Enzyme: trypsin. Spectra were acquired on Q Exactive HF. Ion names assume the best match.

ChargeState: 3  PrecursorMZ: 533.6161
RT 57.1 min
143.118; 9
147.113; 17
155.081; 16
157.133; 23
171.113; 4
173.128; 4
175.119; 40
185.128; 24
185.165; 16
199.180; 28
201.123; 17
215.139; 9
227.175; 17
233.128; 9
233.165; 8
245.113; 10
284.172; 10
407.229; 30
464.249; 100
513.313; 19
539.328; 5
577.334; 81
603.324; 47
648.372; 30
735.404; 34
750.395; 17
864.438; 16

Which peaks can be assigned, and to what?
143.12 [internal-LG-CO] | 147.11 [y1] | 155.08 [internal-GP] | 157.13 [internal-AL-CO] | 171.11 [internal-LG] | 185.13 [internal-AL] | 407.23 [y3] | 464.25 [y4] | 577.33 [y5] | 603.32 [b5] | 648.37 [y6] | 735.40 [y7] | 750.40 [b6] | 864.44 [b7]

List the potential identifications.
GFRIEFNSALGPYK
Chance of being right: 99%

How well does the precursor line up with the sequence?
Error in ppm: +0.7 (calculated m/z 533.6157).

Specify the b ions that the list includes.
b5, b6 and b7.